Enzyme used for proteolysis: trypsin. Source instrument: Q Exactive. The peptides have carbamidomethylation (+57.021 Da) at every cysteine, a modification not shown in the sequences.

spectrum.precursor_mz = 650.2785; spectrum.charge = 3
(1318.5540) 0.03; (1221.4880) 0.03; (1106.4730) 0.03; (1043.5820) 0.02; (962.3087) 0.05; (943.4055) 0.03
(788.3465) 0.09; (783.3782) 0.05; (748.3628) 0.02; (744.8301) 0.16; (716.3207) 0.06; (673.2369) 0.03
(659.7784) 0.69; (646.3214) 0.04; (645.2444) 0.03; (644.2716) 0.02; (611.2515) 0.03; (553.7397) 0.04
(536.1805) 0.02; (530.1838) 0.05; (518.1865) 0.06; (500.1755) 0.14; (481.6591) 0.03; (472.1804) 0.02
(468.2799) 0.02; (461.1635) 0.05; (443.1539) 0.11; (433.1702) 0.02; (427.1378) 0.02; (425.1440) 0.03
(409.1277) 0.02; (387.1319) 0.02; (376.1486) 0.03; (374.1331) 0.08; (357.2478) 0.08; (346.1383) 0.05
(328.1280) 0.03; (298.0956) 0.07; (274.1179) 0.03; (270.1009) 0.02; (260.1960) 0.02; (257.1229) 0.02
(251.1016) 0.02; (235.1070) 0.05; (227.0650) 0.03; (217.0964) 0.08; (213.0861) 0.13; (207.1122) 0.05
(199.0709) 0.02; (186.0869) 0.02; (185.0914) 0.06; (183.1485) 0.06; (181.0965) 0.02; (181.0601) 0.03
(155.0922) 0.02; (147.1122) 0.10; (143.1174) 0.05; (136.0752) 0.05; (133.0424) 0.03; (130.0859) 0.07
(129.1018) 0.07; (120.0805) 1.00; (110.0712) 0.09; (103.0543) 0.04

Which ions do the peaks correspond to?
147.1122 = y1, 260.1960 = y2, 357.2478 = y3, 646.3214 = y5, 783.3782 = y6, 943.4055 = y7, 1106.4730 = y8, 553.7397 = y8++, 1221.4880 = y9, 611.2515 = y9++, 1318.5540 = y10, 659.7784 = y10++, 716.3207 = y11++, 744.8301 = y12++, 788.3465 = y13++, 227.0650 = b2, 374.1331 = b3, 461.1635 = b4, 518.1865 = b5, 129.1018 = y1-H2O, 130.0859 = y1-NH3, 468.2799 = y4-H2O, 443.1539 = b4-H2O, 500.1755 = b5-H2O, 199.0709 = a2, 346.1383 = a3, 433.1702 = a4, 644.2716 = prec-H2O+++, 185.0914 = int(PD-CO), 207.1122 = int(FS-CO), 213.0861 = int(PD), 217.0964 = int(FS-H2O), 235.1070 = int(FS), 270.1009 = int(CH-CO), 298.0956 = int(CH), 376.1486 = int(PDY), 387.1319 = int(CEP), 409.1277 = int(HCE-H2O), 427.1378 = int(HCE), 536.1805 = int(PDYC), 673.2369 = int(PDYCH), 110.0712 = imm H, 120.0805 = imm F, 133.0424 = imm C(cam), 136.0752 = imm Y

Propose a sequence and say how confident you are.
  (pyro)-QDFSGLPDYCHCEPIK, almost certain, 99%

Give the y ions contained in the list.
y1, y2, y3, y5, y6, y7, y8, y9, y10, y11, y12 and y13.

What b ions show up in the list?
b2, b3, b4 and b5.